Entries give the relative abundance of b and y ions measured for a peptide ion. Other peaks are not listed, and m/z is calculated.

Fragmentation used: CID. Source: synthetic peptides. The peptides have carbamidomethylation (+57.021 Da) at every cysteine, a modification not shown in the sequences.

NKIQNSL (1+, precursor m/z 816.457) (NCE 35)
243.145 33 b_2
333.177 10 y_3
356.229 54 b_3
461.235 54 y_4
484.288 48 b_4
574.320 58 y_5
598.331 45 b_5
685.363 100 b_6
702.414 54 y_6

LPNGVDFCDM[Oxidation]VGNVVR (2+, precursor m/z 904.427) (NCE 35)
274.187 3 y_2
325.187 1 b_3
373.256 6 y_3
382.208 3 b_4
453.229 12 y_8^2+
481.277 11 b_5
487.299 7 y_4
533.244 3 y_9^2+
544.320 41 y_5
596.304 27 b_6
606.779 2 y_10^2+
643.389 14 y_6
742.337 2 y_13^2+
743.372 5 b_7
790.424 45 y_7
799.359 13 y_14^2+
847.885 86 y_15^2+
1018.430 31 b_9
1065.482 45 y_9
1165.465 2 b_10
1212.550 67 y_10
1264.534 19 b_11
1321.555 2 b_12
1327.577 100 y_11
1426.645 9 y_12
1435.598 4 b_13
1483.667 19 y_13
1534.667 7 b_14
1597.710 14 y_14
1633.735 11 b_15

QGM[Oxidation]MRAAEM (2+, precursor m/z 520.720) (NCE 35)
150.058 9 y_1
279.101 17 y_2
350.138 4 y_3
381.673 9 b_7^2+
421.175 9 y_4
428.180 22 y_7^2+
446.194 100 b_8^2+
456.690 100 y_8^2+
464.163 4 b_4
577.276 17 y_5
620.264 4 b_5
691.301 9 b_6
708.317 13 y_6
762.339 26 b_7
855.352 4 y_7
891.381 13 b_8

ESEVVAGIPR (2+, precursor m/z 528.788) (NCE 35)
175.119 3 y_1
217.082 3 b_2
272.172 77 y_2
346.124 8 b_3
356.229 1 y_7^2+
385.256 17 y_3
442.277 88 y_4
445.193 14 b_4
513.314 100 y_5
544.261 13 b_5
612.383 62 y_6
615.298 24 b_6
672.320 6 b_7
711.451 10 y_7
785.404 26 b_8
840.494 4 y_8

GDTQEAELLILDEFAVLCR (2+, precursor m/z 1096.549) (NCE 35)
335.150 6 y_2
448.234 41 y_3
547.302 30 y_4
618.339 18 y_5
731.284 5 b_7
765.408 21 y_6
795.932 3 y_13^2+
831.450 4 y_14^2+
844.368 13 b_8
894.450 27 y_7
895.971 5 y_15^2+
957.452 44 b_9
960.001 3 y_16^2+
1009.477 100 y_8
1010.525 16 y_17^2+
1068.038 43 y_18^2+
1070.536 73 b_10
1122.561 96 y_9
1183.620 39 b_11
1235.645 71 y_10
1298.647 6 b_12
1348.729 35 y_11
1427.690 16 b_13
1461.813 15 y_12
1574.758 16 b_14
1590.856 12 y_13
1645.796 22 b_15
1661.893 5 y_14
1744.864 41 b_16
1857.948 15 b_17

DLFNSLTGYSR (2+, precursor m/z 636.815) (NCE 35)
229.118 14 b_2
262.151 35 y_2
292.145 1 y_5^2+
376.187 19 b_3
392.203 4 y_7^2+
425.214 21 y_3
449.225 3 y_8^2+
482.236 76 y_4
490.230 17 b_4
522.759 67 y_9^2+
577.262 23 b_5
579.301 7 y_10^2+
583.283 100 y_5
690.346 36 b_6
696.367 47 y_6
783.400 53 y_7
791.393 30 b_7
848.415 7 b_8
897.442 75 y_8
1011.478 27 b_9
1044.511 33 y_9
1098.510 9 b_10

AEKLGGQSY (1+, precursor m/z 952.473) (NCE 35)
329.182 6 b_3
397.172 2 y_3
442.266 46 b_4
454.193 1 y_4
499.287 20 b_5
511.215 5 y_5
556.309 20 b_6
624.299 43 y_6
684.367 73 b_7
752.394 100 y_7
771.400 55 b_8
881.436 7 y_8

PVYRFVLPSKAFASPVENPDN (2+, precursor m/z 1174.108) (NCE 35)
345.140 1 y_3
459.183 3 y_4
516.293 5 b_4
663.361 4 b_5
738.922 2 b_13^2+
762.430 22 b_6
784.347 12 y_7
830.964 1 b_15^2+
871.379 8 y_8
875.514 81 b_7
880.498 3 b_16^2+
942.416 2 y_9
945.020 16 b_17^2+
972.567 3 b_8
994.515 5 y_18^2+
1002.041 52 b_18^2+
1050.568 4 b_19^2+
1059.599 9 b_9
1076.047 3 y_19^2+
1089.485 8 y_10
1108.081 100 b_20^2+
1125.581 1 y_20^2+
1160.522 1 y_11
1187.693 15 b_10
1258.731 12 b_11
1288.617 1 y_12
1405.799 10 b_12
1472.702 19 y_14
1476.836 19 b_13
1563.868 13 b_14
1585.786 5 y_15
1684.854 2 y_16
1759.989 3 b_16
1889.032 5 b_17

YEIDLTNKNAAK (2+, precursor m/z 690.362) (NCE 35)
218.150 3 y_2
289.187 4 y_3
293.113 41 b_2
373.711 2 y_7^2+
403.230 9 y_4
406.197 5 b_3
430.253 13 y_8^2+
487.767 12 y_9^2+
521.224 20 b_4
531.325 7 y_5
544.309 100 y_10^2+
546.272 2 b_9^2+
581.791 4 b_10^2+
608.830 19 y_11^2+
617.309 2 b_11^2+
634.308 5 b_5
645.368 20 y_6
735.356 2 b_6
746.416 48 y_7
849.399 1 b_7
859.500 35 y_8
974.527 46 y_9
977.494 2 b_8
1087.611 26 y_10
1091.537 4 b_9
1162.574 8 b_10
1216.653 4 y_11
1233.611 17 b_11